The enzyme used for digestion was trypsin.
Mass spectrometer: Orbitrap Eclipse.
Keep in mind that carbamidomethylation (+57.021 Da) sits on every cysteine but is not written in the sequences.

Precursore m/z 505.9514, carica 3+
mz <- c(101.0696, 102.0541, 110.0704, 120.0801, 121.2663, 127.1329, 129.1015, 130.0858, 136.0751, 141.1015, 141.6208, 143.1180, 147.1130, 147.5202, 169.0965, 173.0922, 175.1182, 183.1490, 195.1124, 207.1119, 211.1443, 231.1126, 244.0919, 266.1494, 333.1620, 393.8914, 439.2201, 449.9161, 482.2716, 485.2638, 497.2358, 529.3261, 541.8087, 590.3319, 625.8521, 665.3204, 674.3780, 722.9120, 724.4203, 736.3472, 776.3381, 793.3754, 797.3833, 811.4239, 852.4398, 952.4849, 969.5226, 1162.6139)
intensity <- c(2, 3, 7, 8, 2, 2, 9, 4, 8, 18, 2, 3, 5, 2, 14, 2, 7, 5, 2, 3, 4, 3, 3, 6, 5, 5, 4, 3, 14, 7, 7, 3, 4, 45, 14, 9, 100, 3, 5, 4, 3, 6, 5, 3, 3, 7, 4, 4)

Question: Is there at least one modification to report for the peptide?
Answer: No.

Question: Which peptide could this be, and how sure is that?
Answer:
  APPAPLSSAPAQRPR (0.99)

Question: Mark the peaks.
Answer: y1 (175.1182) | y6 (724.4203) | y9 (969.5226) | y9²⁺ (485.2638) | y10²⁺ (541.8087) | y11²⁺ (590.3319) | y12²⁺ (625.8521) | y13²⁺ (674.3780) | y14³⁺ (482.2716) | b2 (169.0965) | b3 (266.1494) | y9-NH3 (952.4849) | a2 (141.1015) | internal PL-CO (183.1490) | internal PP (195.1124) | internal PL (211.1443) | Imm-Q (101.0696)